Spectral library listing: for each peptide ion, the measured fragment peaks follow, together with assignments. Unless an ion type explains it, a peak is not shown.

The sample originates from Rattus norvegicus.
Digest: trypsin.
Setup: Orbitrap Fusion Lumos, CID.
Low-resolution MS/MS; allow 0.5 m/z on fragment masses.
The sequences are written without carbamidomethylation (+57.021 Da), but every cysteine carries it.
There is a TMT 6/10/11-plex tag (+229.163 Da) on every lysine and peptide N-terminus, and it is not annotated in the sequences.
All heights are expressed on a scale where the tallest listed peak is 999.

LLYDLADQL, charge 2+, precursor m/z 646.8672
260.1 49 y2
358.2 141 y3-NH3
375.1 53 y3
428.2 67 y4-H2O
446.2 59 y4
456.4 54 b2
542.3 57 y5-NH3
619.4 156 b3
620.4 52 b3 isotope
637.8 999 precursor-H2O^2
674.4 66 y6
734.3 239 b4
847.5 280 b5
918.5 721 b6
1033.6 319 b7
Match probability: 99%